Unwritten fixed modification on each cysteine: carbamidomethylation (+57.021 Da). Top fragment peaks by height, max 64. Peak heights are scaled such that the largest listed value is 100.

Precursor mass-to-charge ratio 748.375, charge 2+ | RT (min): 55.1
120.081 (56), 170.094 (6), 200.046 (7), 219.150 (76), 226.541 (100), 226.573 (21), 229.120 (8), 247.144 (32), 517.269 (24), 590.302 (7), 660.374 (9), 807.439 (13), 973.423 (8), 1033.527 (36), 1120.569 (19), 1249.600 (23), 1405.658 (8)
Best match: FVESPEFNTNLAK
Reliability: probable, 90%
Modified residues: none | Chemical formula: C68H102N16O22 | Cleavages seen: 5 of 12 | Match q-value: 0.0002 | Protein: Protein phosphatase 2A regulatory B subunit (FOMPIDRAFT_68442, S8FYH2) | Observed mass: 1494.735 Da | Order not shown by the fragments: F1-V2, P5-E6, N8-K13
Peaks accounted for:
| m/z | ion |
|---|---|
| 660.374 | y_6 |
| 807.439 | y_7 |
| 1033.527 | y_9 |
| 517.269 | y_9++ |
| 1120.569 | y_10 |
| 1249.600 | y_11 |
| 247.144 | b_2 |
| 219.150 | a_2 |
| 229.120 | internal VE |
| 120.081 | immonium F |

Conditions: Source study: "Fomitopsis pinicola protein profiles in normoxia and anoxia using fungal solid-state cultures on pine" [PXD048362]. Species of origin: Fomitopsis pinicola. Digestion enzyme: trypsin. Instrument for these spectra: Orbitrap Exploris 480.